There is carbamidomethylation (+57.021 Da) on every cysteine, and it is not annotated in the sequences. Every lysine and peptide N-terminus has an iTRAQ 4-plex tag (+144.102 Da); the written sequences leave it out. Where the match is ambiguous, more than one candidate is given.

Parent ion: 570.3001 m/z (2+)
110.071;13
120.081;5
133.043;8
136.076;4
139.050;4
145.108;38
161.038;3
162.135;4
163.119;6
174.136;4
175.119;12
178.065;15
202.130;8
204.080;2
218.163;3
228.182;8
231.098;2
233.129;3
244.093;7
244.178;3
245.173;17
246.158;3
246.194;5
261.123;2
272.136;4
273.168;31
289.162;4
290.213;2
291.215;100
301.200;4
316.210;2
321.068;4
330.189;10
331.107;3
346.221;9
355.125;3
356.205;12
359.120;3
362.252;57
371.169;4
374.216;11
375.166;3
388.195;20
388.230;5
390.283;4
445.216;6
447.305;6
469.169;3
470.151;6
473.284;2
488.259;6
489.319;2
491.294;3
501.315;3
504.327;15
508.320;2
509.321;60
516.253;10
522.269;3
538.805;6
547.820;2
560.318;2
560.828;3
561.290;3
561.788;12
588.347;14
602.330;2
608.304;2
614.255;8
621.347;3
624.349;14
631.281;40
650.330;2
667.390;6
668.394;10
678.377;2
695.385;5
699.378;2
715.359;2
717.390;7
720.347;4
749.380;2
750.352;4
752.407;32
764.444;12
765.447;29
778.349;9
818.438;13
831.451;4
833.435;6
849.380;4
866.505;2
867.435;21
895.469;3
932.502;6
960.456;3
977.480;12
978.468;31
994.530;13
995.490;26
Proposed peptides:
  QDGADFAK [confident]
Chemical formula: C44[13C]6H78N12[15N]2O16 | Error: -0.5 ppm | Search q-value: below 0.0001 | Source protein: Fructose-bisphosphate aldolase (Aldoart2, A6ZI47) | Protein's organism: Mus musculus | Order not fixed by the main ion series: none
Assigned peaks: y1 291.22; y3 509.32; y2 362.25; b5 631.28; intact tag 145.11; y6 752.41; b1 273.17; y7 867.44; b2 388.20; a1 245.17; y4 624.35; p-NH3(2+) 561.79; b4 516.25; b6 778.35; b5-NH3 614.26; internal-DGA 244.09; b3 445.22; a4 488.26; F immonium 120.08; y5 695.39; a6 750.35; b7 849.38; b2-NH3 371.17; p-H2O(2+) 561.29; internal-DGAD 359.12

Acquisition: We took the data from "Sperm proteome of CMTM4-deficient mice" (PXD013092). The biological source of the sample is Mus musculus. Pooled sperm proteins reduced with DTT, alkylated with iodoacetamide, trypsin digested overnight, iTRAQ labelled; analysed on a Q Exactive. Digestion: trypsin. Measured on Q Exactive.